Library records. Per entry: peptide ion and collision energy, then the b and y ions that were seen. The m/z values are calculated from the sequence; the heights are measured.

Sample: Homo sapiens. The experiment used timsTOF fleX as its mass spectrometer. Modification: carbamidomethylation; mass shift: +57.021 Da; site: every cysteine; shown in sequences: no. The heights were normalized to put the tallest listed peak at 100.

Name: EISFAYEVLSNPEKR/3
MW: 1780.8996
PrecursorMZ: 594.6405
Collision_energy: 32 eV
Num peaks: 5
711.335 19 b6
804.401 58 b14^2
843.468 42 y7
942.537 81 y8
1071.579 100 y9

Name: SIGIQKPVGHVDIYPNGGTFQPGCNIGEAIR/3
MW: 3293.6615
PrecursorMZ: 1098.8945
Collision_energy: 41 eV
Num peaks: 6
932.462 95 y8
975.960 71 y18^2
989.483 26 y9
1086.536 100 y10
1090.016 95 y20^2
1105.074 57 b21^2

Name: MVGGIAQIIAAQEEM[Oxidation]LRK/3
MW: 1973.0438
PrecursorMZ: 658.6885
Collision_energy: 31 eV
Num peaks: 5
872.475 72 y16^2
922.009 29 y17^2
949.477 55 y7
1020.514 100 y8
1091.551 13 y9

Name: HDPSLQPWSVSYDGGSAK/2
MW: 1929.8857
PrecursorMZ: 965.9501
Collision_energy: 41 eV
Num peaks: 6
697.315 98 y7
775.373 58 b7
883.416 43 y9
961.453 38 b8
970.448 100 y10
1147.553 90 b10

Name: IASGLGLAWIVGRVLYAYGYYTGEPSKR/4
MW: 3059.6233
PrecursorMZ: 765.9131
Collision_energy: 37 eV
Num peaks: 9
660.815 8 y11^2
696.333 39 y12^2
937.474 52 y8
981.054 39 b19^2
990.502 46 y17^2
1040.036 65 y18^2
1096.579 100 y19^2
1100.537 39 y9
1157.559 30 y10